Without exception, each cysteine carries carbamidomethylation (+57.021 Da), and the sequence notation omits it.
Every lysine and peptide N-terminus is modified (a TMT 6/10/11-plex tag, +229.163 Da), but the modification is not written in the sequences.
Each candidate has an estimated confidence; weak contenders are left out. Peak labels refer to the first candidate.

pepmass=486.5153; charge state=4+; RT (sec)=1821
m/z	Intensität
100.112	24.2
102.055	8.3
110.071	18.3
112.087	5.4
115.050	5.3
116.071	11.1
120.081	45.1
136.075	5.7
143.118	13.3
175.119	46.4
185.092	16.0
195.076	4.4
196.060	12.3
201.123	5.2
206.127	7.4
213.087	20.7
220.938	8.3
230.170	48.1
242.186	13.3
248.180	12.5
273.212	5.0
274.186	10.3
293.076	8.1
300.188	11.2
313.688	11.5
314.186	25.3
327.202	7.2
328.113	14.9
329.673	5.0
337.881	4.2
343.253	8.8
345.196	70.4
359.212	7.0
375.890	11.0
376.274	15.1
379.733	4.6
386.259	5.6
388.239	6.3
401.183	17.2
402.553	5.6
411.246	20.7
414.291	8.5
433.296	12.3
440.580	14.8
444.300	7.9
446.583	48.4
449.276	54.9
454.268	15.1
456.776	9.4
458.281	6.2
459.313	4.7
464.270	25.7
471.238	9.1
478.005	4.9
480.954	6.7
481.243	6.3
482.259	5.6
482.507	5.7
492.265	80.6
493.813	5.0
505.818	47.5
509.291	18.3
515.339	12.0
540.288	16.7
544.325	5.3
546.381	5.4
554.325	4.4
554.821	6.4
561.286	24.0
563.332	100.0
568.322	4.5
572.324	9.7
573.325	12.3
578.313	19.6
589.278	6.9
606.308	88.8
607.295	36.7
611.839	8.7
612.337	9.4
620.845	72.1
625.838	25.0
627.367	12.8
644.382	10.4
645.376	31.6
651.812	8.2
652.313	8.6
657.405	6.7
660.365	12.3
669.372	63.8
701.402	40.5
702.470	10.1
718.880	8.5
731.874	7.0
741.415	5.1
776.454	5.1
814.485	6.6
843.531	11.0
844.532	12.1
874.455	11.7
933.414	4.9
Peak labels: 102.055 (imm. E), 110.071 (imm. H), 112.087 (imm. R-NH3), 120.081 (imm. F), 175.119 (y1+), 185.092 (internal PD-CO), 206.127 (y3++), 213.087 (internal PD), 230.170 (intact tag), 274.186 (y2+), 328.113 (internal PDD), 345.196 (b1+), 375.890 (y7+++), 411.246 (y3+), 446.583 (y9+++), 449.276 (y5++), 464.270 (a2+), 482.259 (precursor-NH3++++), 482.507 (precursor-NH3++++ isotope), 492.265 (b2+), 505.818 (y6++), 540.288 (y4+), 554.325 (y7-H2O++), 554.821 (y7-NH3++), 563.332 (y7++), 578.313 (a3+), 589.278 (b3-NH3+), 606.308 (b3+), 611.839 (y8-H2O++), 612.337 (y8-NH3++), 620.845 (y8++), 660.365 (y9-H2O++), 669.372 (y9++), 701.402 (internal DDIK), 933.414 (b6+)
Proposed peptides:
#1 DFNPDDIKEHVR: firm
PTMs: only the fixed ones
Chemical formula: C80[13C]8H137N21[15N]2O26
Error: +0.3 ppm
Bond coverage: 11 of 11
Protein: Periplasmic [NiFe] hydrogenase large subunit (DQK91_07035, A0A6P1ZIP9)
Organism: Oceanidesulfovibrio marinus
Measured neutral mass: 1942.032 Da
Cleavage: one end was not made by the enzyme

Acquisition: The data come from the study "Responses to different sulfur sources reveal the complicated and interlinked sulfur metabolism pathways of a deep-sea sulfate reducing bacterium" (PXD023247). Organism of origin: Oceanidesulfovibrio marinus. Experimental condition: run type: fraction series; strain: CS1; material: cells. The digest was prepared with trypsin. These are HCD spectra acquired on Q Exactive Plus.